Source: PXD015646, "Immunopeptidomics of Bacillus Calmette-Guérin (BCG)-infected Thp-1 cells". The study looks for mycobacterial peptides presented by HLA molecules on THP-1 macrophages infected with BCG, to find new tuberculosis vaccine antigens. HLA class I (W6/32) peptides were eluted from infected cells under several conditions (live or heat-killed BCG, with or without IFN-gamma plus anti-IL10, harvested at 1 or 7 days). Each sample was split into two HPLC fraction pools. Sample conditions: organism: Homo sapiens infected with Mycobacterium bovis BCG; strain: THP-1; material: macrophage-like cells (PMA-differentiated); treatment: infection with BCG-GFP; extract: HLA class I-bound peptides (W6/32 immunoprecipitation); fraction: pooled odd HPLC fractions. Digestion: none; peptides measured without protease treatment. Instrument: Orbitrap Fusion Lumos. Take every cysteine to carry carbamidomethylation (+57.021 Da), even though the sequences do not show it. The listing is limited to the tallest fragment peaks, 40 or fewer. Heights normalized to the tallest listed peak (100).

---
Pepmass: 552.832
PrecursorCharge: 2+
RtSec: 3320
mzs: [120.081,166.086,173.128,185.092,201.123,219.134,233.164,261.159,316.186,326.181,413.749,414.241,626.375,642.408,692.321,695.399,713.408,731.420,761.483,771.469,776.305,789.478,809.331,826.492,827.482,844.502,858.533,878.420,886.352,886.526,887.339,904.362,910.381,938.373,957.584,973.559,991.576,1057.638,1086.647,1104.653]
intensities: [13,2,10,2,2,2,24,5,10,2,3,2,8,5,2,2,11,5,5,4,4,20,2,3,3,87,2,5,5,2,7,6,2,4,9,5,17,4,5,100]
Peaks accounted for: 219.134 (y2), 316.186 (y3), 844.502 (y7), 957.584 (y8), 261.159 (b2), 642.408 (b5), 789.478 (b6), 886.526 (b7), 973.559 (b8), 201.123 (y2-H2O), 826.492 (y7-H2O), 827.482 (y7-NH3), 413.749 (y7-H2O 2+), 414.241 (y7-NH3 2+), 771.469 (b6-H2O), 233.164 (a2), 761.483 (a6), 858.533 (a7), 1104.653 (parent), 185.092 (PS internal), 626.375 (PRKFP internal), 713.408 (PRKFPS internal), 120.081 (F immonium)
Hits:
* FLPRKFPSL, probability 99%
Share of listed intensity explained: 80%
Backbone bonds with an ion: 6 of 8
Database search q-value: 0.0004
Neutral mass: 1103.649 Da